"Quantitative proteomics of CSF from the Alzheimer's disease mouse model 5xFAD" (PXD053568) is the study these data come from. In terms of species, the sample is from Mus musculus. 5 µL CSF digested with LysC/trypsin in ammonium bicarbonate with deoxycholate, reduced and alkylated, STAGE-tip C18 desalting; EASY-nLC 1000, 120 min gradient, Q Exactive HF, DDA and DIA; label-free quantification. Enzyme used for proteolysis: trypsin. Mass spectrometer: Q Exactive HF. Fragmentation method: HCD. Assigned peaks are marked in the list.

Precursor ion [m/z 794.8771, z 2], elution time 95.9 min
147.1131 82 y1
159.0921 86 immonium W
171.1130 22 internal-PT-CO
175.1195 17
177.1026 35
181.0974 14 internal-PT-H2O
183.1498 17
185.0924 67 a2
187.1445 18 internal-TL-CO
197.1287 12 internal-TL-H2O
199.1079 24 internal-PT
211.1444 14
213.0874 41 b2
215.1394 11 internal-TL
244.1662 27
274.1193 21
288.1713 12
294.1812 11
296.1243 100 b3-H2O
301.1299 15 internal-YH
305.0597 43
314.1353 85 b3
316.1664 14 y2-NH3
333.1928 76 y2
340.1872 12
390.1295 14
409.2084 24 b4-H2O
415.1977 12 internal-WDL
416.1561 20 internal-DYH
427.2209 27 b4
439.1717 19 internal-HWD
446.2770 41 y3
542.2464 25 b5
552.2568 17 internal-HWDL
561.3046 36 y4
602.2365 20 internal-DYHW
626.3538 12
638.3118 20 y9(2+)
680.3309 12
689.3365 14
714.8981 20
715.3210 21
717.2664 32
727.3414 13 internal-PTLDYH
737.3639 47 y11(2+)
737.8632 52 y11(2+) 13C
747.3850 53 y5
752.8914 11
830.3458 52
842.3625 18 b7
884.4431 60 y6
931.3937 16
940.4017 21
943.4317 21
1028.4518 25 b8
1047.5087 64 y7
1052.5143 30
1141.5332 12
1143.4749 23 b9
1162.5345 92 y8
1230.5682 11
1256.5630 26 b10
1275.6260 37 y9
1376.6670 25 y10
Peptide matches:
#1 DPTLDYHWDLWK (prob. 99%)
Modifications: none
Share of listed intensity explained: 74%
Taxon: Mus musculus
Precursor neutral mass: 1587.740 Da
Residues whose order the peaks leave open: none